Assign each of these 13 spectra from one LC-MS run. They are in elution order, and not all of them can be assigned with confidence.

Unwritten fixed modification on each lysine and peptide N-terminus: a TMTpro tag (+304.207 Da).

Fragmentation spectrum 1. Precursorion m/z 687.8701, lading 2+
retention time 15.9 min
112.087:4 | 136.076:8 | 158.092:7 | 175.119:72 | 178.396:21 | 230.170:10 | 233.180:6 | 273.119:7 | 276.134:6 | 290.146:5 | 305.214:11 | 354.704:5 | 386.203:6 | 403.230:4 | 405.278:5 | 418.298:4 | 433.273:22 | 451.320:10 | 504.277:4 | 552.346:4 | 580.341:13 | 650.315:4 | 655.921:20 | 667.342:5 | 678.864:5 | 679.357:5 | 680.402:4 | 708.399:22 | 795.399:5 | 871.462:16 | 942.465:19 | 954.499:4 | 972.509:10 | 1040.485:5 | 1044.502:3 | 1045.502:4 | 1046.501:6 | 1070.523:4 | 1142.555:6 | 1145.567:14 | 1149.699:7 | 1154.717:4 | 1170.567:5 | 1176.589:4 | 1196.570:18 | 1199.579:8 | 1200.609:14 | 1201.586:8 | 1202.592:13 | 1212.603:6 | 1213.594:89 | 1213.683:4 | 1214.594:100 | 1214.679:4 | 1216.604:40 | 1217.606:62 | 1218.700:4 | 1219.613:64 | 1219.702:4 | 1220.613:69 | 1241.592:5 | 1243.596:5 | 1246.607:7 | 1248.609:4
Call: QFQYTLDR [0.99]
Assignments: R-NH3 immonium 112.087, Y immonium 136.076, y1-NH3 158.092, y1 175.119, y2-NH3 273.119, y2 290.146, whole tag 305.214, y3-NH3 386.203, y3 403.230, a1 405.278, b1 433.273, y4 504.277, a2 552.346, b2 580.341, y5-NH3 650.315, y5 667.342, prec-H2O++ 678.864, prec-NH3++ 679.357, a3 680.402, b3 708.399, y6 795.399, b4 871.462, y7 942.465, b5-H2O 954.499, b5 972.509

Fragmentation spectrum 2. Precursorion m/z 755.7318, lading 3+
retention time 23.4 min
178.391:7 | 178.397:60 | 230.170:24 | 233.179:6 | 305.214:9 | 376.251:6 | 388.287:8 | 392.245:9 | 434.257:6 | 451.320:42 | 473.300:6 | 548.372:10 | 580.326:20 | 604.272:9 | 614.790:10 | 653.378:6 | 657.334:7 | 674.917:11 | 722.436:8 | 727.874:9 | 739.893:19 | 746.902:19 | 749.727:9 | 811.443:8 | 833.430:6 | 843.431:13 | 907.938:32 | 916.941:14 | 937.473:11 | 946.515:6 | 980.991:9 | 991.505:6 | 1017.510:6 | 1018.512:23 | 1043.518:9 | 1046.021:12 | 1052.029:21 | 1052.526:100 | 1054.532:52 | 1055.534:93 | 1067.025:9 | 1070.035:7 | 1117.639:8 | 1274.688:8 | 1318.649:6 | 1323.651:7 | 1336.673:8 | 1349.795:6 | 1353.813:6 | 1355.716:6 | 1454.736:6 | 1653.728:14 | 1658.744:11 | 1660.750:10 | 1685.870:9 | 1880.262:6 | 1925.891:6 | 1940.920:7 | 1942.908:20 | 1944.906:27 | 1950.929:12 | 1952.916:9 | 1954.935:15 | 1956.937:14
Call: no peptide assigned

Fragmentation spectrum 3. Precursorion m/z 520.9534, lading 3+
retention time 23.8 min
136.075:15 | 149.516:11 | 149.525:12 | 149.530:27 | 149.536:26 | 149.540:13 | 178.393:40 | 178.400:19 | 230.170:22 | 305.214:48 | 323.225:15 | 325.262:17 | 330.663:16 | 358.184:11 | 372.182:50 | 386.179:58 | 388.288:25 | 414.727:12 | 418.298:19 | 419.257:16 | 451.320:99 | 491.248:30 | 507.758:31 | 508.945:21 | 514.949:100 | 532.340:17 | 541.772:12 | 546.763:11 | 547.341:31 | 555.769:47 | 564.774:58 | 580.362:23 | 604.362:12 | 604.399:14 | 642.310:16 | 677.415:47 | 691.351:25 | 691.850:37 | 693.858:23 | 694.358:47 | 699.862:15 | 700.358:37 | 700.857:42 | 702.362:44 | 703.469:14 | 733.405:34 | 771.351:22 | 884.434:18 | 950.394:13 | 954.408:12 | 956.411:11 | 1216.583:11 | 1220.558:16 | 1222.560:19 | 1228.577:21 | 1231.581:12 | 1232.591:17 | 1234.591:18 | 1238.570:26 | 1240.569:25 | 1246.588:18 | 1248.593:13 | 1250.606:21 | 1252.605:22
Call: LEGEIPEK + a calcium ion in place of two protons (+37.947 Da) (site open) [0.90]
Assignments: whole tag 305.214, b1 418.298, y1 451.320, y6++ 507.758, prec-H2O+++ 514.949, b2 547.341, y2 580.362, b3 604.362, y3 677.415, b4 771.351, b5 884.434

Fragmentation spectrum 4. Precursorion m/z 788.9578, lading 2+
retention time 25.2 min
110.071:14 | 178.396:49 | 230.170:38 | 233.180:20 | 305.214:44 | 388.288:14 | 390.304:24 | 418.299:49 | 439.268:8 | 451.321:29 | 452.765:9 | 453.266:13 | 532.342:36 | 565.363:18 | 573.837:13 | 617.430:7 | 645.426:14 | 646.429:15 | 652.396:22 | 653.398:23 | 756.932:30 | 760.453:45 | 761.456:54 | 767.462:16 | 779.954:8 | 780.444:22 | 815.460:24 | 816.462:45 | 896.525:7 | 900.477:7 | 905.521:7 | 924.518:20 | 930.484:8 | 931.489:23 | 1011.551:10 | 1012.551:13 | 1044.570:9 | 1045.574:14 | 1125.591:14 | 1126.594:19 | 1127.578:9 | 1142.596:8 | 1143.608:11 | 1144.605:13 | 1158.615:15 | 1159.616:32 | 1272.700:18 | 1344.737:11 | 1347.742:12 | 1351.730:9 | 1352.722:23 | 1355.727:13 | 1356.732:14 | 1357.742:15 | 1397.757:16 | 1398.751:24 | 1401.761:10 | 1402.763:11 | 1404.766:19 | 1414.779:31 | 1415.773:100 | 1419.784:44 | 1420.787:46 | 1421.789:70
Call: LNLDYSNK as its M+2 isotope [0.99]
Assignments: whole tag 305.214, a1 390.304, b1 418.299, y1 451.321, b2 532.342, y2 565.363, a3 617.430, b3 645.426, b3 M+1 646.429, y3 652.396, y3 M+1 653.398, b4 760.453, b4 M+1 761.456, y4 815.460, y4 M+1 816.462, y5 930.484, y5 M+1 931.489

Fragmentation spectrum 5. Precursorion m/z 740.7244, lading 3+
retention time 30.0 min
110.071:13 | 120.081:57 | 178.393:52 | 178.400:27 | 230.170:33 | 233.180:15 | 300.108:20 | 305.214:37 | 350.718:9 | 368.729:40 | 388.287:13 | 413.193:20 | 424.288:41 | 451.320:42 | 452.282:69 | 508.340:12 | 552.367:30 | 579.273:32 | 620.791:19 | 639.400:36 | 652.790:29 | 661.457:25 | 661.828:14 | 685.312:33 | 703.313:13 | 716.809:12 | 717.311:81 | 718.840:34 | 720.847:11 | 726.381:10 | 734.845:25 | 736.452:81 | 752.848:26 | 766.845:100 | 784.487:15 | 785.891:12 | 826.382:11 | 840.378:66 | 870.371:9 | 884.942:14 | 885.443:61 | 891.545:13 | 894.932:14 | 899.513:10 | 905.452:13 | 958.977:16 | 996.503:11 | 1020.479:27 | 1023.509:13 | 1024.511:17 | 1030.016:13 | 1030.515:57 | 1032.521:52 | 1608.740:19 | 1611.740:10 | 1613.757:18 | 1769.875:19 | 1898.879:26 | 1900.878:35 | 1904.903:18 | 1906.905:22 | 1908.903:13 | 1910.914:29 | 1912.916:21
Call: FPTPVSHNDDLYGK and a sodium ion in place of a proton (+21.982 Da), position not fixed by the fragments [0.40]; or something else [0.60]
Assignments: H immonium 110.071, F immonium 120.081, whole tag 305.214, a1 424.288, y1 451.320, b1 452.282, y2 508.340, b10++ 718.840, y4 784.487, y11++ 785.891, y13++ 884.942, y5 899.513

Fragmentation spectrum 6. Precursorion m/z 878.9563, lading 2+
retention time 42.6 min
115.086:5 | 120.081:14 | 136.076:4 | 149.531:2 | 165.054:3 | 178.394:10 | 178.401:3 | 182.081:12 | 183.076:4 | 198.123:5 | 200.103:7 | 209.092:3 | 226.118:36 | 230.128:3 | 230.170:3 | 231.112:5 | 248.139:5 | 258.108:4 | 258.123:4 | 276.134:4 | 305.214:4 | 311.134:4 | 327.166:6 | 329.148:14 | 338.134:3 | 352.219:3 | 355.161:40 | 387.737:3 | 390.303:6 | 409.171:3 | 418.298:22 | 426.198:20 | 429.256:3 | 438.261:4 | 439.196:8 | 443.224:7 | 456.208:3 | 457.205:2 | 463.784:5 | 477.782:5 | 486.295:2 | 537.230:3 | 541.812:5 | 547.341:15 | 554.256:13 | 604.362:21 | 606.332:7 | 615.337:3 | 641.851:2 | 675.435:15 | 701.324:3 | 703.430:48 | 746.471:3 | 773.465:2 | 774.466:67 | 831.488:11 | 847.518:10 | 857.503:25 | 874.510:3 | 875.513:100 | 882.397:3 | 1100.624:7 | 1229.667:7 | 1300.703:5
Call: IEGVATPQEAQFY [0.99]
Assignments: F immonium 120.081, Y immonium 136.076, y1 182.081, int. PQ-CO 198.123, int. AQ 200.103, int. PQ 226.118, int. QF-CO 248.139, int. QE 258.108, int. QF 276.134, whole tag 305.214, int. TPQ 327.166, y2 329.148, int. PQE 355.161, a1 390.303, b1 418.298, int. PQEA 426.198, y3-H2O 439.196, int. TPQE 456.208, y3 457.205, b2 547.341, int. PQEAQ 554.256, b3 604.362, a4 675.435, int. PQEAQF 701.324, b4 703.430, a5 746.471, b5 774.466, a6 847.518, b6-H2O 857.503, b6 875.513, y7 882.397, b8 1100.624, b9 1229.667, b10 1300.703

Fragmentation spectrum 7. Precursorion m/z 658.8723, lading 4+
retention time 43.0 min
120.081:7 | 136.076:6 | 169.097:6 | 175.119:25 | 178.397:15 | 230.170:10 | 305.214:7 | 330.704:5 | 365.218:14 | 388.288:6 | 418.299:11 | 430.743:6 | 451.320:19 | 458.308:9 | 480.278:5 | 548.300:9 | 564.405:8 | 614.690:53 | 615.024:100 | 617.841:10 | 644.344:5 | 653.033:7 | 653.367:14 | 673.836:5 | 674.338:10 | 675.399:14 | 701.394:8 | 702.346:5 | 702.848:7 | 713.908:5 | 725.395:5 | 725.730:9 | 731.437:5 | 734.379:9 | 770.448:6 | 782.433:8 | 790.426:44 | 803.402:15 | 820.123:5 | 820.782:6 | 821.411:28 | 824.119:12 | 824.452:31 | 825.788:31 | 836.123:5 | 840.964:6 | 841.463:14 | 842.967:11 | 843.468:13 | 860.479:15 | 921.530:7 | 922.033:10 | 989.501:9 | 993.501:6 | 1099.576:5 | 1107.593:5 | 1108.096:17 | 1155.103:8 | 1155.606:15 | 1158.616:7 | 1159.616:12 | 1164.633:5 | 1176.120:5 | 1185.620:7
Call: LAADDFRLKYENEVALR as its M+1 isotope [0.65]; or something else [0.35]
Assignments: F immonium 120.081, Y immonium 136.076, y1 175.119, whole tag 305.214, b1 418.299, y4 458.308, y12+++ 614.690, y12+++ M+1 615.024, y13+++ 653.033, y13+++ M+1 653.367, b4 675.399, y6 701.394, b13+++ 725.395, b13+++ M+1 725.730, b5 790.426, y12++ 921.530, y12++ M+1 922.033, y8 993.501, y16++ 1107.593, y16++ M+1 1108.096

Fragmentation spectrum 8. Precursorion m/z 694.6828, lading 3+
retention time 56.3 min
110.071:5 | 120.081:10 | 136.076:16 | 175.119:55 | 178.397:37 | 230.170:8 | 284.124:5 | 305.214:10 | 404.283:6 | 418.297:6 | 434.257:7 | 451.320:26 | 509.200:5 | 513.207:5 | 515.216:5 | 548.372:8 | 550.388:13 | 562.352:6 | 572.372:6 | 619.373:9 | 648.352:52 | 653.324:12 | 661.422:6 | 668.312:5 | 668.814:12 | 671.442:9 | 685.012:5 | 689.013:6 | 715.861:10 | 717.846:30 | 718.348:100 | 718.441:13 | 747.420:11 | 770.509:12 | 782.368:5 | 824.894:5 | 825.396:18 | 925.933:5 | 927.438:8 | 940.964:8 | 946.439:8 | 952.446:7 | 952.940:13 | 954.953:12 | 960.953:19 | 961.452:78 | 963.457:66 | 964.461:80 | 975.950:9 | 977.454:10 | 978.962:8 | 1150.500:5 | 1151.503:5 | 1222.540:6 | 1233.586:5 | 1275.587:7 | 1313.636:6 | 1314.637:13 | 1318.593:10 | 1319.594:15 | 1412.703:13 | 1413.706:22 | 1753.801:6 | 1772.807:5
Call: unidentified

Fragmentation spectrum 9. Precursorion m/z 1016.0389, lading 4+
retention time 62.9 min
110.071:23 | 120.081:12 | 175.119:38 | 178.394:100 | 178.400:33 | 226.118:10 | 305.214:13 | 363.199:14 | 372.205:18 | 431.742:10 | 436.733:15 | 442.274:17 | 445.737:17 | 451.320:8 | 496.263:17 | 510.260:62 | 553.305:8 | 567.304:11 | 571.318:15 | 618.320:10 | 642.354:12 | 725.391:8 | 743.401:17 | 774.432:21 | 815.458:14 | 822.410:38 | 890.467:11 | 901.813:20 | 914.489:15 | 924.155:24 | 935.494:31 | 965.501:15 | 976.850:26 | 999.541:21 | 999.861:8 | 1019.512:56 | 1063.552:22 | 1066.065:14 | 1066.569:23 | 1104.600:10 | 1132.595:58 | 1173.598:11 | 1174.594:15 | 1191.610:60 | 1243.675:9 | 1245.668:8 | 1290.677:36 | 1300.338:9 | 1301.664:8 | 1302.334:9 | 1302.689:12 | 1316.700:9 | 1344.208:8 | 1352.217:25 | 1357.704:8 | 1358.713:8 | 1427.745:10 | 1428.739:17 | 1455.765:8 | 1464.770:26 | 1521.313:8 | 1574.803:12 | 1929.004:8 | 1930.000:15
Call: HEATFELPQPDKEPGTVFHVQQLGFTLNDR as its M+2 isotope [0.99]
Assignments: H immonium 110.071, F immonium 120.081, y1 175.119, int. PQ 226.118, whole tag 305.214, b4-H2O++ 363.199, b4++ 372.205, b5-H2O++ 436.733, b1 442.274, b5++ 445.737, b6++ 510.260, b2-H2O 553.305, b2 571.318, y5 618.320, b3 642.354, b4-H2O 725.391, b4 743.401, int. PDKE 774.432, y7 822.410, b5 890.467, y8 935.494, int. PQPDKE 999.541, b6 1019.512, y9 1063.552, b13++ 1066.065, b13++ M+1 1066.569, a7 1104.600, b7 1132.595, y10-H2O 1173.598, y10-NH3 1174.594, y10 1191.610, y19++ 1245.668, y11 1290.677, b18++ 1316.700, b9 1357.704, b9 M+1 1358.713, y12 1427.745, y12 M+1 1428.739, y23-NH3++ 1455.765, y13 1574.803, y17 1929.004, y17 M+1 1930.000

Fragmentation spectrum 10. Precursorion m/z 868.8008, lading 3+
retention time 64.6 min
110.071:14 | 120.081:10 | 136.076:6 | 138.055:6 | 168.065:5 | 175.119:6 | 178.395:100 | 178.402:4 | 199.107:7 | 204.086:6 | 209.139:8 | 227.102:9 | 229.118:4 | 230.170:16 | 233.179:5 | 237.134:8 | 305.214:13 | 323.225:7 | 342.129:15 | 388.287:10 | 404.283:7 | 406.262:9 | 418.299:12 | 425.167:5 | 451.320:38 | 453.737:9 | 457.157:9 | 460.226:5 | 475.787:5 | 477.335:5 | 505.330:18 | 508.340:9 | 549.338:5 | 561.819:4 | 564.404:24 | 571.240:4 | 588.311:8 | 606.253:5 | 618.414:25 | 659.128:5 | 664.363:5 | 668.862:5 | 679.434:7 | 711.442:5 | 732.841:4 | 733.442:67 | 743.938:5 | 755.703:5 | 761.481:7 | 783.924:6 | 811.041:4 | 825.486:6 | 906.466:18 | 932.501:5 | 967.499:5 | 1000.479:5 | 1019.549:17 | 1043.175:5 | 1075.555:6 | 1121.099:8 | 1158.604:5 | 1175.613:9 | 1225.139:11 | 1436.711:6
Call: IMDQGGLVSDDIMVNM[Oxidation]IK as its M+1 isotope [0.98]
Assignments: whole tag 305.214, b1 418.299, y1 451.320, b2 549.338, y2 564.404, b3 664.363, y3 711.442, y4-CH4SO 761.481, y4 825.486, b6 906.466, b7 1019.549

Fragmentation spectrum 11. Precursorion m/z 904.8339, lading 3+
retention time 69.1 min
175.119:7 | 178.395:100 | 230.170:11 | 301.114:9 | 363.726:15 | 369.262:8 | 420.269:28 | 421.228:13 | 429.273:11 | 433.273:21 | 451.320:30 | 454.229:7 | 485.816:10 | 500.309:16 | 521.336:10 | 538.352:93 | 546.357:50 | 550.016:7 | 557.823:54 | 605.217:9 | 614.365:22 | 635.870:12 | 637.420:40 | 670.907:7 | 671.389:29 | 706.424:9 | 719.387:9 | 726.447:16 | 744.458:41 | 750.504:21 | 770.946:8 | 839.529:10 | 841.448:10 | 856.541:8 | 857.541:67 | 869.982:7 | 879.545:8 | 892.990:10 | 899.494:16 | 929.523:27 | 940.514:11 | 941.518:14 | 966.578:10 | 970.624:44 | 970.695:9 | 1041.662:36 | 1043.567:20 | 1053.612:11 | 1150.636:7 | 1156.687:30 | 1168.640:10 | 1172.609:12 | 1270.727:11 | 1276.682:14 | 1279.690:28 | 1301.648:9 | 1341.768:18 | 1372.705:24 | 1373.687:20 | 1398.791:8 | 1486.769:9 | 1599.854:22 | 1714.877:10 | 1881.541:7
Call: KFDDLIAEENPIMQTALR [0.99]
Assignments: y1 175.119, b1++ 369.262, b3++ 500.309, b4++ 557.823, b5++ 614.365, b6++ 670.907, b7++ 706.424, y6 719.387, b8++ 770.946, y8 929.523, y9 1043.567, y10 1172.609, y11 1301.648

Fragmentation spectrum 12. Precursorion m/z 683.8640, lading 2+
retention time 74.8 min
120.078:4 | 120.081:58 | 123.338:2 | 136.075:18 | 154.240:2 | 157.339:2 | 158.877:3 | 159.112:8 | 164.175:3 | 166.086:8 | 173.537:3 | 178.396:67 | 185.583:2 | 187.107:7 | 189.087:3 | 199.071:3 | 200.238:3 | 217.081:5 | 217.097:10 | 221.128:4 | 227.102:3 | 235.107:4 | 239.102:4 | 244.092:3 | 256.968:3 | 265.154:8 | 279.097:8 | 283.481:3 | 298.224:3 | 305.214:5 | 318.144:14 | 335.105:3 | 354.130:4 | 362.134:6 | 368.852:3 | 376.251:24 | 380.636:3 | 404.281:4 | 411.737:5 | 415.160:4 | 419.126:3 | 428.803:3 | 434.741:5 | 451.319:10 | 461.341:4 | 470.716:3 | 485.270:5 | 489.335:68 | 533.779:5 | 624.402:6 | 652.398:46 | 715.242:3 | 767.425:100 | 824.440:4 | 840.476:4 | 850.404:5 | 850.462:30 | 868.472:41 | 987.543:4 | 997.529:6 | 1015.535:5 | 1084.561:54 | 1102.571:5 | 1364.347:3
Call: ALYDTFSVF [0.99]
Assignments: F immonium 120.081, Y immonium 136.075, int. SV-CO 159.112, y1 166.086, int. SV 187.107, int. DT-CO 189.087, int. DT-H2O 199.071, int. DT 217.081, int. FS-H2O 217.097, int. FS 235.107, y2 265.154, int. YD 279.097, whole tag 305.214, b1 376.251, a2 461.341, b2 489.335, a3 624.402, b3 652.398, b4 767.425, a5 840.476, b5-H2O 850.462, b5 868.472, a6 987.543, b6-H2O 997.529, b6 1015.535, b7-H2O 1084.561, b7 1102.571

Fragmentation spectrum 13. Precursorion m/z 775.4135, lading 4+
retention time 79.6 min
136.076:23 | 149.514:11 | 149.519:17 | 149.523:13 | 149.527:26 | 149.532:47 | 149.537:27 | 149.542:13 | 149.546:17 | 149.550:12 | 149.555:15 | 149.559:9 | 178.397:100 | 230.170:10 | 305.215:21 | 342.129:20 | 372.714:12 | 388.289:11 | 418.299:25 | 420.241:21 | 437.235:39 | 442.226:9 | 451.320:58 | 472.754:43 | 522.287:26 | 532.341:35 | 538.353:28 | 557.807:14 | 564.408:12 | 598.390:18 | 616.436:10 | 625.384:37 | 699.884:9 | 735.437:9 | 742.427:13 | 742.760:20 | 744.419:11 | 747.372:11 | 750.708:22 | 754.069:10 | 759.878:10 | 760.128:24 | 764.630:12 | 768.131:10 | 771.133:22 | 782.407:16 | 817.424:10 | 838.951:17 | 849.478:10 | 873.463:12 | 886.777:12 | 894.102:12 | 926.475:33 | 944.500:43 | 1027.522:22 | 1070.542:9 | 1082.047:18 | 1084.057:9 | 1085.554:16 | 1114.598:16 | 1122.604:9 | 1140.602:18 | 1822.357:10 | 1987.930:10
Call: INPDEAVAYGAAVQAAILTGDESSK [0.90]
Assignments: Y immonium 136.076, whole tag 305.215, int. PDE 342.129, b1 418.299, y1 451.320, b2 532.341, y2 538.353, y3 625.384, b4 744.419, y14-NH3++ 838.951, b5 873.463, y6 926.475, b6 944.500, y7 1027.522, b8 1114.598, y8-H2O 1122.604, y8 1140.602

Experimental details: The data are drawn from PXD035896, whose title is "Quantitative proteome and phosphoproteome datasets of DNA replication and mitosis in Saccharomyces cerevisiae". The sample analysed here came from Saccharomyces cerevisiae. The study profiles proteome and phosphoproteome changes during S-phase progression and mitotic arrest in budding yeast. Triplicate cultures were synchronized in G1 with alpha factor and released into fresh medium (harvested at 30 and 40 min, early and late S-phase) or into nocodazole (harvested at 90 min, mitotic arrest). Samples were multiplexed with TMT isobaric tags. Cells harvested by centrifugation, rinsed with 20% TCA, digested, TMT-labelled and multiplexed; proteome and phosphopeptide-enriched fractions analysed on Orbitrap Fusion Lumos and Orbitrap Eclipse. The peptides come from proteins digested with trypsin. Fragmentation was done with HCD.